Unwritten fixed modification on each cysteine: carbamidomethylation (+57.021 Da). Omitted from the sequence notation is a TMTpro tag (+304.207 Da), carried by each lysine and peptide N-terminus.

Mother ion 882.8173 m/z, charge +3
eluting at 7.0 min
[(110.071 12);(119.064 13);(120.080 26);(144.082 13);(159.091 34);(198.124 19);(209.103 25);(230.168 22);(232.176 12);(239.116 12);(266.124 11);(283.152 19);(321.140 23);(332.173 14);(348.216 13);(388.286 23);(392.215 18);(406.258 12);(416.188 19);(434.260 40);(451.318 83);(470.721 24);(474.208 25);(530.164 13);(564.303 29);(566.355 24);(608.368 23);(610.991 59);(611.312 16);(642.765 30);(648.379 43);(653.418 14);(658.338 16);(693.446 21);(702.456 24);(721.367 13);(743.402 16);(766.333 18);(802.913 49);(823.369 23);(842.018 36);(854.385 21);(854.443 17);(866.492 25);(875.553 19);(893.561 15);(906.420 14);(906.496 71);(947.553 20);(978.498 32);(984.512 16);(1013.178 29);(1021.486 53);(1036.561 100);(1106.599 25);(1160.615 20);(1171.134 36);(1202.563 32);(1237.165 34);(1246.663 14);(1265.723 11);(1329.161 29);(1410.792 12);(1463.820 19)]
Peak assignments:
y1 +K: 451.318
y2 +D: 566.355
y5 +TLI: 893.561
y9++: 842.018
b1 +E: 434.260
b4 +CDG: 766.333
b12++: 984.512
y5-H2O: 875.553
a1: 406.258
Proposed peptide: ECDGTPIKEDTLIDK (firm)
PTMs: only the fixed ones
Share of listed intensity explained: 16%
Bonds covered: 7 of 14
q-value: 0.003
Protein's organism: Homo sapiens
Residues whose order the peaks leave open: C2-G4, T5-P6, I7-D10, T11-L12

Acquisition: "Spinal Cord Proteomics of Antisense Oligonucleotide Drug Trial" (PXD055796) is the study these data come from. The sample under study is from Homo sapiens. Sample details: run type: fraction series; material: spinal cord tissue; extract: high-pH reversed-phase peptide fraction; fraction: 60. Proteolysis was carried out with trypsin. Measured on Orbitrap Astral (HCD).